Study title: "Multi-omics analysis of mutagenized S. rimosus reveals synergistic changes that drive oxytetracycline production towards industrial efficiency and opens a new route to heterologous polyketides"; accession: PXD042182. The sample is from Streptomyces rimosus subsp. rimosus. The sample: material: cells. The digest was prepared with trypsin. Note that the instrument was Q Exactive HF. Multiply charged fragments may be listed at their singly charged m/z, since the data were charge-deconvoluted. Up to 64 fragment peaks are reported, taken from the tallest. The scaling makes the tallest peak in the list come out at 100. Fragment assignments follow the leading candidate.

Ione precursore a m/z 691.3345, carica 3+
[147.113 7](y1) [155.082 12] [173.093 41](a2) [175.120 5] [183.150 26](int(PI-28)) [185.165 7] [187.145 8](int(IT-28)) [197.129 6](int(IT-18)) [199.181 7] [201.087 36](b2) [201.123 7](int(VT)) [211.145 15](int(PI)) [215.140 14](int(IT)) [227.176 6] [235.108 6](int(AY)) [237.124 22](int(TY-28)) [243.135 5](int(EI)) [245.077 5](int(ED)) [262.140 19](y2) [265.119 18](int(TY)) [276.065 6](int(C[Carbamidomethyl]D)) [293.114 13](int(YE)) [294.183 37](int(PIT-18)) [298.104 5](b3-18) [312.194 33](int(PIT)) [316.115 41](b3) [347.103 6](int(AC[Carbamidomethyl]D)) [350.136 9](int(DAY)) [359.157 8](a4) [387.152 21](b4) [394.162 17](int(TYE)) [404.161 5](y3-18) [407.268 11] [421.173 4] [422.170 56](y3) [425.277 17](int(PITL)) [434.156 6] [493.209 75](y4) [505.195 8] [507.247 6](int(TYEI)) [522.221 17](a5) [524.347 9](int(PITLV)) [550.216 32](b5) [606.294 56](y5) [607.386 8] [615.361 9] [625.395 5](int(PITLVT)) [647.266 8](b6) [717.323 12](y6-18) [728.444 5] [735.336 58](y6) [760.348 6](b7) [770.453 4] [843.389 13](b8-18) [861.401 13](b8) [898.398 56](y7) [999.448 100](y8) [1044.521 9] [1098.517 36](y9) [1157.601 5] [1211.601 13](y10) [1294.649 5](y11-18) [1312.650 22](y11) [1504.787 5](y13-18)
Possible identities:
#1 AEDAYPITLVTYEIAC[Carbamidomethyl]DK, 99%
Modified residues: carbamidomethylation on C16 | Explained intensity: 91% | Cleavages seen: 16 of 17 | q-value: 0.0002 | Source protein: Phosphate-binding protein (pstS1, A0ABY3Z5U7) | Taxon: Streptomyces rimosus | Residues whose order the peaks leave open: A1-E2